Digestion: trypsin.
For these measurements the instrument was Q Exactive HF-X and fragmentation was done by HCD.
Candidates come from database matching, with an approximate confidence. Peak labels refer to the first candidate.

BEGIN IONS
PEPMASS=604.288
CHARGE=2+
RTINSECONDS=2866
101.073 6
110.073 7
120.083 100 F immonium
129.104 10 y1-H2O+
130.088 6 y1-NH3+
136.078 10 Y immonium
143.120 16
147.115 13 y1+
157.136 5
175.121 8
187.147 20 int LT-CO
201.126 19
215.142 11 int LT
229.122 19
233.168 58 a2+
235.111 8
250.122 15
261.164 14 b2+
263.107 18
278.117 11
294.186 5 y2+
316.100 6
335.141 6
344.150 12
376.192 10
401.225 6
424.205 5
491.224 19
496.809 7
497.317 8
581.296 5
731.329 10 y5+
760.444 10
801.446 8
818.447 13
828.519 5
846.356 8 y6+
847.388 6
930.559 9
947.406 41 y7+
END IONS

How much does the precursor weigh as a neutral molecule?
M = (m/z − 1.00728) × 2 = 1206.561 Da.

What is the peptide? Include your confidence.
- FLTDNC[Carbamidomethyl]YFK, firm, 99%

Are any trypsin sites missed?
No missed cleavages.

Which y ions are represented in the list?
y1, y2, y5, y6 and y7.

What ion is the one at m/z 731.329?
The signal at m/z 731.329 is annotated y5+: the last 5 residues (NCYFK), charge 1+.

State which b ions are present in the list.
b2.